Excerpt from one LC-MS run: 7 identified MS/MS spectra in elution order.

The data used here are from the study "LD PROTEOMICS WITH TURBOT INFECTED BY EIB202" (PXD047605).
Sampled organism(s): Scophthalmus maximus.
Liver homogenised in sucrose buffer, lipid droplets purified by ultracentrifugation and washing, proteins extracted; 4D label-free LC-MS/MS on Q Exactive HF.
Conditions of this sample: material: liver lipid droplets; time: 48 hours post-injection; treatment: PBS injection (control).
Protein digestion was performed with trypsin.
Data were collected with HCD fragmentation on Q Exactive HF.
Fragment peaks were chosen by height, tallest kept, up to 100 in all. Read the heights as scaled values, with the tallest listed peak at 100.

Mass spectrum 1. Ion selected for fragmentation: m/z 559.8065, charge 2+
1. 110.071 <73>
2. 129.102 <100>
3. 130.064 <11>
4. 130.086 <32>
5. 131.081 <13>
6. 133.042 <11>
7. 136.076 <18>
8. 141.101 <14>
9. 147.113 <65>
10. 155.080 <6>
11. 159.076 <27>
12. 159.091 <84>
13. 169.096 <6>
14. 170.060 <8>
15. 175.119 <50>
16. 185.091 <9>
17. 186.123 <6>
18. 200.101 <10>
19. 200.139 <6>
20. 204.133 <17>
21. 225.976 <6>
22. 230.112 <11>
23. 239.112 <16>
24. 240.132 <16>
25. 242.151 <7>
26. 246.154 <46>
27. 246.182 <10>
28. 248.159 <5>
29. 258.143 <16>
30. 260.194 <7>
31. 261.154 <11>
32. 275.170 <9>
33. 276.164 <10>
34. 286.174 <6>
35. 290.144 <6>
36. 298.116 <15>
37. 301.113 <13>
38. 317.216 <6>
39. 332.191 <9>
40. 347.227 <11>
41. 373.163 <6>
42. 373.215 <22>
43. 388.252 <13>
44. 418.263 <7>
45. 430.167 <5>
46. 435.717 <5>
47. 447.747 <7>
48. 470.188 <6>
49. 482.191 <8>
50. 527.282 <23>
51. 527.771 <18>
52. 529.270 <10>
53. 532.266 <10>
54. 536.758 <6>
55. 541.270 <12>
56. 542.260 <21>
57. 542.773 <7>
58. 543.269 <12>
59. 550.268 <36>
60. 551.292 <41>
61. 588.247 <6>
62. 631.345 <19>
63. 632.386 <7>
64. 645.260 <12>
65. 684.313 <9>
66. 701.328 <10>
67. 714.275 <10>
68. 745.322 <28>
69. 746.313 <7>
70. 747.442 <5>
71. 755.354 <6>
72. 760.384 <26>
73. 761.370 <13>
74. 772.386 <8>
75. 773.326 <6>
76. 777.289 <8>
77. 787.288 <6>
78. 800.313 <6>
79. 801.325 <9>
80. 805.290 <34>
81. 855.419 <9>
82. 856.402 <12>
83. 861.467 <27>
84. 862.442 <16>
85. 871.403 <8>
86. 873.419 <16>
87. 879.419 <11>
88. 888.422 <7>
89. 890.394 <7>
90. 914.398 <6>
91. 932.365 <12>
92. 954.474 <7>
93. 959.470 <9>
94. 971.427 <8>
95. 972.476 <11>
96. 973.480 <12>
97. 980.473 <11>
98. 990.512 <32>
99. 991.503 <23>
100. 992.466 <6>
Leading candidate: KEDNTLATVK (99%)
Fragment ions: 129.10 -> y1-H2O, 130.09 -> y1-NH3, 147.11 -> y1, 240.13 -> b2-H2O, 246.18 -> y2, 258.14 -> b2, 286.17 -> internal TLA, 347.23 -> y3, 418.26 -> y4, 470.19 -> b4-NH3, 551.29 -> p-NH3(2+), 632.39 -> y6, 684.31 -> b6-NH3, 755.35 -> b7-NH3, 772.39 -> b7, 855.42 -> b8-H2O, 856.40 -> b8-NH3, 861.47 -> y8, 873.42 -> b8, 954.47 -> b9-H2O, 973.48 -> y9-NH3, 990.51 -> y9

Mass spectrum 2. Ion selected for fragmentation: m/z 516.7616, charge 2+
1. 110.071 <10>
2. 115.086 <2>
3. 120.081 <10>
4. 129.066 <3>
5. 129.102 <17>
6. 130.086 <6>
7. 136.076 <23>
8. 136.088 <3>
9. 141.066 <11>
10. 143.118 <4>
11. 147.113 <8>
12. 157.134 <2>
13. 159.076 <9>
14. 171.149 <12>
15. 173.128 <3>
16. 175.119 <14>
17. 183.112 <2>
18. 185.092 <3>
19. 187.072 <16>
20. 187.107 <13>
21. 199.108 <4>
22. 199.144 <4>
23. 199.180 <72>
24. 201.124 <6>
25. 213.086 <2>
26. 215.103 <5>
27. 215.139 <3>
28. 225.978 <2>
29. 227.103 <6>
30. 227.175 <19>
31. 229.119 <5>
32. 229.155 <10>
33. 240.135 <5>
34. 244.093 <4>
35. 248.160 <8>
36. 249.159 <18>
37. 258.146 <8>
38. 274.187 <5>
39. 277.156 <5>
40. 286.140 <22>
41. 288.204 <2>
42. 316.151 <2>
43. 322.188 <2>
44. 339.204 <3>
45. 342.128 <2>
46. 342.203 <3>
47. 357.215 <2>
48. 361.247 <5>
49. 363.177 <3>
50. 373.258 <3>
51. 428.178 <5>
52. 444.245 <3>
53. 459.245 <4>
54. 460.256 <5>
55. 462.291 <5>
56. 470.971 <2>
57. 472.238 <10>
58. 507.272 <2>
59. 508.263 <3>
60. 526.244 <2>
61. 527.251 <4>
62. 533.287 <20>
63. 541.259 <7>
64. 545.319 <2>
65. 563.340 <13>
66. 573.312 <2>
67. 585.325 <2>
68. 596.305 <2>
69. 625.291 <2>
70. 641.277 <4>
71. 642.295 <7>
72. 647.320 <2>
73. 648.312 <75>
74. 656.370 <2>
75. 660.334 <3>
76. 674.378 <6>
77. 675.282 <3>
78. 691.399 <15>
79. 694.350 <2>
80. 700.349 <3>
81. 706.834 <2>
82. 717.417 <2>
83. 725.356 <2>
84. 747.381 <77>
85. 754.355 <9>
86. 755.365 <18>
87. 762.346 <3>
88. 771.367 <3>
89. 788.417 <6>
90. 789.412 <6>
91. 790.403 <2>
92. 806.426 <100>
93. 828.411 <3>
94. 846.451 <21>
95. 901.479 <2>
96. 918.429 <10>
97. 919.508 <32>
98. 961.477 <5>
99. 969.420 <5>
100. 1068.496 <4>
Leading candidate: ADVVDC[Carbamidomethyl]VVR (99%)
Fragment ions: 159.08 -> a2, 175.12 -> y1, 187.07 -> b2, 258.15 -> a3, 274.19 -> y2, 286.14 -> b3, 316.15 -> y5-NH3(2+), 373.26 -> y3, 472.24 -> y8-H2O(2+), 533.29 -> y4, 648.31 -> y5, 747.38 -> y6, 846.45 -> y7, 961.48 -> y8
Probable second peptide in the scan: LLDQTTLTK, 2+, precursor 516.80. Ions: 147.11 -> y1, 227.18 -> b2, 248.16 -> y2, 342.20 -> b3, 361.25 -> y3, 462.29 -> y4, 563.34 -> y5, 691.40 -> y6, 806.43 -> y7, 919.51 -> y8

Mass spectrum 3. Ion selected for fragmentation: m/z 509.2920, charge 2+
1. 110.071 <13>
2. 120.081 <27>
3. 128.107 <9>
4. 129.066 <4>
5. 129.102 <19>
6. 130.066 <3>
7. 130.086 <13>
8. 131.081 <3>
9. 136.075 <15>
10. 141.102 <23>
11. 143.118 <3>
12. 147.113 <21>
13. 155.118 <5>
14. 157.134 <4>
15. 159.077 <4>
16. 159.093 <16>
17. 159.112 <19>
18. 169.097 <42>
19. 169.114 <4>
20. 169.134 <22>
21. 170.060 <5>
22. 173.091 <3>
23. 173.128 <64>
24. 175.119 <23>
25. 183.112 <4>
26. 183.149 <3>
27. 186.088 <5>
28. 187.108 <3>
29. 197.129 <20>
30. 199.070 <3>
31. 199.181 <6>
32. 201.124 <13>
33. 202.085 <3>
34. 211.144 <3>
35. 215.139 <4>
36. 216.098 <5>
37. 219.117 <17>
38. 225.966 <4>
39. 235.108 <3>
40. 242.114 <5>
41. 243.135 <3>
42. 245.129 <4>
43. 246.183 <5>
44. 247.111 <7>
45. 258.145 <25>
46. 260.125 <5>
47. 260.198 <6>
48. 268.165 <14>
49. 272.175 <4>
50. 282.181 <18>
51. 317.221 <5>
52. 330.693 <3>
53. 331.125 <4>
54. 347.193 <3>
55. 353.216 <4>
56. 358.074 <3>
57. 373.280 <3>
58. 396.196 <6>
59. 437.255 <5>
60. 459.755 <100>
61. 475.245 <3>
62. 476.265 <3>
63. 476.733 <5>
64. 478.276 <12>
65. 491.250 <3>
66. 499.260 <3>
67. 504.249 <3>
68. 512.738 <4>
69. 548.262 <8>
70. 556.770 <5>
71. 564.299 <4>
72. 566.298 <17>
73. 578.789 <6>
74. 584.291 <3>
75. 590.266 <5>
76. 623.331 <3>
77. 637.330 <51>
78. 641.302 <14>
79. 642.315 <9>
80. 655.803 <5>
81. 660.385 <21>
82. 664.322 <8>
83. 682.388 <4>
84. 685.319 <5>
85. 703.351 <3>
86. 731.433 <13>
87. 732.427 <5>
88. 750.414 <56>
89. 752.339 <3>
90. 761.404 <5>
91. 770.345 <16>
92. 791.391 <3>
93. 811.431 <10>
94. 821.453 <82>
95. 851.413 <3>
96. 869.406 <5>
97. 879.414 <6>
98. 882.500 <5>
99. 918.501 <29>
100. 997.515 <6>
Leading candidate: VPALAEYVR (99%)
Fragment ions: 136.08 -> imm. Y, 169.13 -> a2, 175.12 -> y1, 197.13 -> b2, 268.17 -> b3, 282.18 -> internal PAL, 353.22 -> internal PALA, 437.26 -> y3, 459.76 -> y8(2+), 566.30 -> y4, 637.33 -> y5, 750.41 -> y6, 821.45 -> y7, 918.50 -> y8
Probable second peptide in the scan: SLTNDWEDHLAVK, 3+, precursor 509.92. Ions: 147.11 -> y1, 201.12 -> b2, 246.18 -> y2, 317.22 -> y3, 682.39 -> y6, 811.43 -> y7, 997.52 -> y8

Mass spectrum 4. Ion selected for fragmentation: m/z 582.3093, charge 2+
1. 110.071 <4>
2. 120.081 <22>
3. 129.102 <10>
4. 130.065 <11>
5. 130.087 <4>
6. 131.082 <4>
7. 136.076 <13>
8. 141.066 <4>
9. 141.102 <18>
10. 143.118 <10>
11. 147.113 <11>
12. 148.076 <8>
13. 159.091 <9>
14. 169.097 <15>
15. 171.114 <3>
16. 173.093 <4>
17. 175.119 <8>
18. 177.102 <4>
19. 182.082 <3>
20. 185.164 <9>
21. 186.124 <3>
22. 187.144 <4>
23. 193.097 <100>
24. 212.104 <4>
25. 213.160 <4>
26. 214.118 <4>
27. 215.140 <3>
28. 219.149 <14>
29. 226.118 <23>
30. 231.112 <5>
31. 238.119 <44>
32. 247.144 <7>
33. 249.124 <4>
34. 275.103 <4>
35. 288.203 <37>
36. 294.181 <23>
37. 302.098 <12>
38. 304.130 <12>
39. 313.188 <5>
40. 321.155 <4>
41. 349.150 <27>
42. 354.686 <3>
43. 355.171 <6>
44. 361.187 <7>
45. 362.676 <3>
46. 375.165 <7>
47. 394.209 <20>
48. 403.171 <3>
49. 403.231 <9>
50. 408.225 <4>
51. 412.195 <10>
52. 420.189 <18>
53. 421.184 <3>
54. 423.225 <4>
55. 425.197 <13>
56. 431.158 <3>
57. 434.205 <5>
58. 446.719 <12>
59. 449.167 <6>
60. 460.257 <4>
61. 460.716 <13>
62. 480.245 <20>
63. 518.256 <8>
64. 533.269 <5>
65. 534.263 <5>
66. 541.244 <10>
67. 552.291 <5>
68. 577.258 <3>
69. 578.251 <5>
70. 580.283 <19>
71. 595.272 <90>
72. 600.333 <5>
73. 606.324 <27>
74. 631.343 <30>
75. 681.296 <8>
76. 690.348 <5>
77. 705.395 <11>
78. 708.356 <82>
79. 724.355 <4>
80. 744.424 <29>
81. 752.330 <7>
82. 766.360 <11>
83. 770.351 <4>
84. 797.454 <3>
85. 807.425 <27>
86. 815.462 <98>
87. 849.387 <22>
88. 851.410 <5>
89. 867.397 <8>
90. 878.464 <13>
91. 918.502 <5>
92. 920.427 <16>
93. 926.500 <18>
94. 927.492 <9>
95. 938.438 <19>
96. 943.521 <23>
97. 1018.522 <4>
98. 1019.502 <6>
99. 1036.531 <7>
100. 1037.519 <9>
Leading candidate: YQQLLDDLR (90%)
Fragment ions: 136.08 -> imm. Y, 175.12 -> y1, 275.10 -> b2-NH3, 288.20 -> y2, 403.23 -> y3, 420.19 -> b3, 518.26 -> y4, 533.27 -> b4, 631.34 -> y5, 744.42 -> y6

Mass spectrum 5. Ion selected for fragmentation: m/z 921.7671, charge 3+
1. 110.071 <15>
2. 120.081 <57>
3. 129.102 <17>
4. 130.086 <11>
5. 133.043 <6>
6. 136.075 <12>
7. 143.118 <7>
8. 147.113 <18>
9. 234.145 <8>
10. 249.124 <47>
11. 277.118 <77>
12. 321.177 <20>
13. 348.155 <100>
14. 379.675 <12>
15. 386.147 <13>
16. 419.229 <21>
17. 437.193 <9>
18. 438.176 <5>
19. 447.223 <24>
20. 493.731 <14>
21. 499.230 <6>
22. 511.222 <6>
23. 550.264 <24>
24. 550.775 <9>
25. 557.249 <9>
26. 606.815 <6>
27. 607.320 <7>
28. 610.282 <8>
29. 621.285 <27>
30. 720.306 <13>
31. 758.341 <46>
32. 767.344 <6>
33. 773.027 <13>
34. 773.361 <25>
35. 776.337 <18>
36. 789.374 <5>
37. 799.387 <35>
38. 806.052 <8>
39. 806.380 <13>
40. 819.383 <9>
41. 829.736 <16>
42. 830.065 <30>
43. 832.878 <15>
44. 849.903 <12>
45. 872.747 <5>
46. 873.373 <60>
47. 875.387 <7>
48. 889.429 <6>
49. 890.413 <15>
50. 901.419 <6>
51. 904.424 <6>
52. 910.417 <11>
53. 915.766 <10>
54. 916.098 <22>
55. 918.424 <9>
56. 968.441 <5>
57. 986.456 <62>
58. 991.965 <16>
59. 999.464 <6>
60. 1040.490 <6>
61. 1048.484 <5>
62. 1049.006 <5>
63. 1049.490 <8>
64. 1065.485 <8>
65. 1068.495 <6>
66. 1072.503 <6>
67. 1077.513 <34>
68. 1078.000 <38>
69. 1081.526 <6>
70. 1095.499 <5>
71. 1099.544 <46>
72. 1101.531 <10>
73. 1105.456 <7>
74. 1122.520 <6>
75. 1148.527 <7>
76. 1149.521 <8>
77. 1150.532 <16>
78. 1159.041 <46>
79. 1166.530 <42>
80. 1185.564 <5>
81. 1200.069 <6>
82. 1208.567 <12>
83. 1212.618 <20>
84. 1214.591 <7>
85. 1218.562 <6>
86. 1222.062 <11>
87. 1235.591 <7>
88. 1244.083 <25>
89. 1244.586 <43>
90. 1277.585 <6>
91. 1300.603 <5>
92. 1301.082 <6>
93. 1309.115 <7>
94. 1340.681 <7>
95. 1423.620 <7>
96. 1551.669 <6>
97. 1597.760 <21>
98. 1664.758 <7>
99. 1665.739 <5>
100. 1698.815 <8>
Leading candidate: FEAVYGNHFTPC[Carbamidomethyl]QLLLDHANDSSK (99%)
Fragment ions: 110.07 -> imm. H, 120.08 -> imm. F, 129.10 -> y1-H2O, 130.09 -> y1-NH3, 133.04 -> imm. C(cam), 136.08 -> imm. Y, 147.11 -> y1, 234.15 -> y2, 249.12 -> a2, 277.12 -> b2, 321.18 -> y3, 348.16 -> b3, 379.68 -> y7(2+), 386.15 -> internal PC[Carbamidomethyl]Q, 419.23 -> a4, 437.19 -> y8(2+), 438.18 -> internal DHAN, 447.22 -> b4, 493.73 -> y9(2+), 499.23 -> internal PC[Carbamidomethyl]QL, 550.26 -> y10(2+), 606.82 -> y11(2+), 607.32 -> y11(2+)+i, 610.28 -> b5, 621.29 -> y6, 758.34 -> y7, 767.34 -> b13-H2O(2+), 776.34 -> b13(2+), 799.39 -> y14(2+), 806.05 -> y21(3+), 806.38 -> y21(3+)+i, 832.88 -> b14(2+), 849.90 -> y15(2+), 872.75 -> y23(3+), 873.37 -> y8, 889.43 -> b15(2+), 890.41 -> a8, 915.77 -> p-H2O(3+), 916.10 -> p-NH3(3+), 918.42 -> b8, 968.44 -> y9-H2O, 986.46 -> y9, 991.97 -> y17(2+), 1040.49 -> y18-NH3(2+), 1049.01 -> y18(2+), 1065.49 -> b9, 1068.50 -> y19-H2O(2+), 1077.51 -> y19(2+), 1081.53 -> y10-H2O, 1099.54 -> y10, 1148.53 -> b10-H2O, 1149.52 -> b10-H2O+i, 1150.53 -> y20-NH3(2+), 1159.04 -> y20(2+), 1166.53 -> b10, 1200.07 -> y21-NH3(2+), 1208.57 -> y21(2+), 1212.62 -> y11, 1222.06 -> b21(2+), 1235.59 -> y22-NH3(2+), 1244.08 -> y22(2+), 1244.59 -> y22(2+)+i, 1309.12 -> b23(2+), 1340.68 -> y12, 1423.62 -> b12, 1551.67 -> b13, 1597.76 -> y14, 1664.76 -> b14, 1698.82 -> y15

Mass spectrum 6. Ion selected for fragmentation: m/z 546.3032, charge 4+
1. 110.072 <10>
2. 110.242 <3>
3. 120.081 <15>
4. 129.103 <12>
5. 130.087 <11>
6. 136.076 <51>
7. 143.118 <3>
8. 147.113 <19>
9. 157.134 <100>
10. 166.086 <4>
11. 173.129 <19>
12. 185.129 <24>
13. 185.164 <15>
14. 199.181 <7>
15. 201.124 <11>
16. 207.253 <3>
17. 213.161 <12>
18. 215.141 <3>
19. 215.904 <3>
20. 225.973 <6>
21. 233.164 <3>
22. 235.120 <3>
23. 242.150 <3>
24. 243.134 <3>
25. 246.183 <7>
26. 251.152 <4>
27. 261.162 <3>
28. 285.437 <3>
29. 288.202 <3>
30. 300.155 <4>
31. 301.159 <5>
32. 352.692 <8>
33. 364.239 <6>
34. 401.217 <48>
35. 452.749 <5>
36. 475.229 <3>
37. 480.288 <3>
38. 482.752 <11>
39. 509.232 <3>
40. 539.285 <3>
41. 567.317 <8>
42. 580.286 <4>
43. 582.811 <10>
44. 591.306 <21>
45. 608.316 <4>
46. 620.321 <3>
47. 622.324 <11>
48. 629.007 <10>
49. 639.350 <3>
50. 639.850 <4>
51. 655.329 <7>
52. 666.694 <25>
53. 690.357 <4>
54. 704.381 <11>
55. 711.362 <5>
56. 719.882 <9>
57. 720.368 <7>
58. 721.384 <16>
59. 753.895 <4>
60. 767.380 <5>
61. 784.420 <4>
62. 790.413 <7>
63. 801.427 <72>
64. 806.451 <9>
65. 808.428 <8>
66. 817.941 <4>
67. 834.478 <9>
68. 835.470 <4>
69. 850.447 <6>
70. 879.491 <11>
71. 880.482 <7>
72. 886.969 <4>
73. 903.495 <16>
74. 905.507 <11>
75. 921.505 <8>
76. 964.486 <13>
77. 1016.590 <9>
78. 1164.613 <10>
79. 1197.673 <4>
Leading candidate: AILLHEEVISLYPHSSFVK (99%)
Fragment ions: 110.07 -> imm. H, 120.08 -> imm. F, 129.10 -> y1-H2O, 130.09 -> y1-NH3, 136.08 -> imm. Y, 147.11 -> y1, 157.13 -> a2, 173.13 -> internal IS-CO, 185.13 -> b2, 185.16 -> internal VI-CO, 201.12 -> internal IS, 213.16 -> internal VI, 235.12 -> internal PH, 246.18 -> y2, 251.15 -> internal LH, 352.69 -> y6(2+), 401.22 -> y7(2+), 480.29 -> y4, 482.75 -> y8(2+), 539.29 -> y9(2+), 567.32 -> y5, 582.81 -> y10(2+), 591.31 -> y15(3+), 629.01 -> y16(3+), 639.35 -> y11(2+), 639.85 -> y11(2+)+i, 666.69 -> y17(3+), 704.38 -> y6, 801.43 -> y7, 806.45 -> b7, 817.94 -> y14(2+), 905.51 -> b8, 964.49 -> y8, 1164.61 -> y10

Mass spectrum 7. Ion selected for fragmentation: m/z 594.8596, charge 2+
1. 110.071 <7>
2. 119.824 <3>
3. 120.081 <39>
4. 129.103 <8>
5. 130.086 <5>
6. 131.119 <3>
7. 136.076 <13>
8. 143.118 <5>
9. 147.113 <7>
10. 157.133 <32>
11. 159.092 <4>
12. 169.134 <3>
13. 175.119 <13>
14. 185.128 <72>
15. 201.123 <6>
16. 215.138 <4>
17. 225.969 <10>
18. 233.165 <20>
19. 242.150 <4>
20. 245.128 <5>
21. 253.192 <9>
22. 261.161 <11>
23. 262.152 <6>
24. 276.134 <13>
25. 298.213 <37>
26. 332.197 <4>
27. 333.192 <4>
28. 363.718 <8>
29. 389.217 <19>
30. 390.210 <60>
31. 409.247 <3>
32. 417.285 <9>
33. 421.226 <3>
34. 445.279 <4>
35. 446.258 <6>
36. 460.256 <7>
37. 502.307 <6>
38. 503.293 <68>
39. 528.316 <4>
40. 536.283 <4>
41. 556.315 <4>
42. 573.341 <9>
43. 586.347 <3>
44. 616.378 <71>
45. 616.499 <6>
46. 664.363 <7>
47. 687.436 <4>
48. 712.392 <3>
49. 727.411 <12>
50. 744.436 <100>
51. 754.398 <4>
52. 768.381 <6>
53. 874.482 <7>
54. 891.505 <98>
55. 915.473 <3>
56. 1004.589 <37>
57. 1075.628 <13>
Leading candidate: LALFQILGASR (99%)
Fragment ions: 120.08 -> imm. F, 157.13 -> a2, 175.12 -> y1, 185.13 -> b2, 233.17 -> internal LF-CO, 242.15 -> internal QI, 245.13 -> y2-NH3, 261.16 -> internal LF, 262.15 -> y2, 276.13 -> internal FQ, 298.21 -> b3, 332.20 -> internal ALF, 333.19 -> y3, 363.72 -> y7-H2O(2+), 389.22 -> internal LFQ, 390.21 -> y4, 417.29 -> a4, 445.28 -> b4, 446.26 -> y8(2+), 460.26 -> internal ALFQ, 503.29 -> y5, 556.32 -> b5-NH3, 573.34 -> b5, 586.35 -> p-NH3(2+), 616.38 -> y6, 727.41 -> y7-NH3, 744.44 -> y7, 874.48 -> y8-NH3, 891.51 -> y8, 1004.59 -> y9, 1075.63 -> y10